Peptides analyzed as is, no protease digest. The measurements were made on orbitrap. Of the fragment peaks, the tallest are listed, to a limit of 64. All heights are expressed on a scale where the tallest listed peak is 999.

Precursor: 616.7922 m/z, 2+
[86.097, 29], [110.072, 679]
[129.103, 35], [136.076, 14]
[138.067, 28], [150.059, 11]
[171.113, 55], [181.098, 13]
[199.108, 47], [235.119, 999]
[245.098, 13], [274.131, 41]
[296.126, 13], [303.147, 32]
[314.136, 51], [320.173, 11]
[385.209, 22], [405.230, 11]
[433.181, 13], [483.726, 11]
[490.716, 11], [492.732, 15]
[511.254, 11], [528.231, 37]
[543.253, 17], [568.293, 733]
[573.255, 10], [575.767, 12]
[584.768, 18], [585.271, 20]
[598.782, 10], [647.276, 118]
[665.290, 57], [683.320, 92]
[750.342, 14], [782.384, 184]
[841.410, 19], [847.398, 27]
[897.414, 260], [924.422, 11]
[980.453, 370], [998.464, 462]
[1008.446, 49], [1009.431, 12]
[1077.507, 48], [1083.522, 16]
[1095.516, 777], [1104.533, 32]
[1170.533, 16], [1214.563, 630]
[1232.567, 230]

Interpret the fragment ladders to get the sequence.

Precursor at m/z 616.7922 and 2+, hence neutral mass 1231.570 Da.

Beginning at water plus a proton (19.018), read the y ions from the C-terminus:
y1 150.059: +131.041 = M
y3 405.230: +255.171 = a gap that could be R + V
y4 568.293: +163.063 = Y
y5 683.320: +115.027 = D
y6 782.384: +99.064 = V
y7 897.414: +115.030 = D
y8 998.464: +101.050 = T
y9 1095.516: +97.052 = P
MH+ - last y ion: 137.06 = H

b ladder as read from the N-terminus, with a proton (1.007) as the base:
b2 235.119: +234.112 = a gap that could be A + Y, or F + S, or H + P
b(n) 665.290: +430.171 = an unresolved gap
b(n) 1083.522: +418.232 = an unresolved gap
Beyond the last b ion, up to the whole peptide (MH+, less water): 131.04 = M

Sequence with mass gaps: HPTDVDY[gap 255.171]M.

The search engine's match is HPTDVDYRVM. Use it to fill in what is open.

Gap 255.171 -> RV (255.170)
Its calculated mass is 1231.566 Da, and the precursor gives 1231.570.

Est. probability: 0.99
Ions assigned:
110.072 imm(H)
136.076 imm(Y)
150.059 y1
171.113 PT-28 internal
181.098 PT-18 internal
199.108 PT internal
235.119 b2
296.126 PTD-18 internal
314.136 PTD internal
320.173 YR internal
405.230 y3
433.181 b4-18
483.726 b8-18^2+
492.732 b8^2+
528.231 PTDVD internal
568.293 y4
647.276 b6-18
665.290 b6
683.320 y5
782.384 y6
897.414 y7
980.453 y8-18
998.464 y8
1077.507 y9-18
1083.522 b9
1095.516 y9